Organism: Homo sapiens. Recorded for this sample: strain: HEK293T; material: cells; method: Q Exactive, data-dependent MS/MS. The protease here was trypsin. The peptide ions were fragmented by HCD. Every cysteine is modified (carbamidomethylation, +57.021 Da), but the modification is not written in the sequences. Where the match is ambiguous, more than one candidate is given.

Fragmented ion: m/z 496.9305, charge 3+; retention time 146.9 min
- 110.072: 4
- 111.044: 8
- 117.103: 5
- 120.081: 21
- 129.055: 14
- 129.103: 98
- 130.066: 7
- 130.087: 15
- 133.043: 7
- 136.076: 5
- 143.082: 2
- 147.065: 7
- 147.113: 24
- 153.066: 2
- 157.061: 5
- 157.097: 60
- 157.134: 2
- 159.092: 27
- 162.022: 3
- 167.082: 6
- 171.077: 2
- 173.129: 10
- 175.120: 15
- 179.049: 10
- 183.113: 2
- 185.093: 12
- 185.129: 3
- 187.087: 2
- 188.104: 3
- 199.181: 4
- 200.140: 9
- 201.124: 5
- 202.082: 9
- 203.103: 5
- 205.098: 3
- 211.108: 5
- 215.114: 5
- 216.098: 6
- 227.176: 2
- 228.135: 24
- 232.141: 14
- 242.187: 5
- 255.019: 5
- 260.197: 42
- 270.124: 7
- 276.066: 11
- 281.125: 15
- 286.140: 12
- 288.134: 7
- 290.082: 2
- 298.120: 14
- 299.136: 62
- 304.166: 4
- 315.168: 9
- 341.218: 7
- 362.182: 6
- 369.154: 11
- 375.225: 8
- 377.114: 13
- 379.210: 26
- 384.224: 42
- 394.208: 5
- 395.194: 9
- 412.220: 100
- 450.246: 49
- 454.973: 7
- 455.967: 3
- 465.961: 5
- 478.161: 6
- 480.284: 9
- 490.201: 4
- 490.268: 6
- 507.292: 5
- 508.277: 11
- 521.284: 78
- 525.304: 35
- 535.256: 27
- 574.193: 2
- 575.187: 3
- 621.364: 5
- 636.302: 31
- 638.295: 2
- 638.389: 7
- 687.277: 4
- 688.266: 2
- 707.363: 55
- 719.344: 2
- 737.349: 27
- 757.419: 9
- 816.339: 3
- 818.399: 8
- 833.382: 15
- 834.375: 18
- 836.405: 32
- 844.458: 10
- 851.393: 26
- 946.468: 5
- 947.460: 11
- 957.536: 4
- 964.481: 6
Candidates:
1) PSNLLLNTTCDLK (low)
2) PSNLLINTTCDLK (low)
The sequence fits with Ile and with Leu.
Assigned peaks, taking the likeliest candidate:
m/z 129.10: y(1)-H2O
m/z 130.09: y(1)-NH3
m/z 133.04: imm C(cam)
m/z 147.11: y(1)
m/z 157.10: a(2)
m/z 167.08: b(2)-H2O
m/z 185.09: b(2)
m/z 188.10: internal NT-CO
m/z 199.18: internal LL-CO
m/z 200.14: internal NL-CO
m/z 202.08: internal SN
m/z 203.10: internal TT
m/z 216.10: internal NT
m/z 227.18: internal LL
m/z 228.14: internal NL
m/z 242.19: y(2)-H2O
m/z 260.20: y(2)
m/z 276.07: internal CD
m/z 281.13: b(3)-H2O
m/z 299.14: b(3)
m/z 315.17: internal SNL
m/z 341.22: internal NLL
m/z 375.23: y(3)
m/z 377.11: internal TCD
m/z 384.22: a(4)
m/z 394.21: b(4)-H2O
m/z 395.19: b(4)-NH3
m/z 412.22: b(4)
m/z 478.16: internal TTCD
m/z 490.20: internal TCDL
m/z 507.29: b(5)-H2O
m/z 508.28: b(5)-NH3
m/z 525.30: b(5)
m/z 535.26: y(4)
m/z 621.36: b(6)-NH3
m/z 636.30: y(5)
m/z 638.39: b(6)
m/z 719.34: y(6)-H2O
m/z 737.35: y(6)
m/z 833.38: y(7)-H2O
m/z 834.38: y(7)-NH3
m/z 851.39: y(7)
m/z 946.47: y(8)-H2O
m/z 947.46: y(8)-NH3
m/z 964.48: y(8)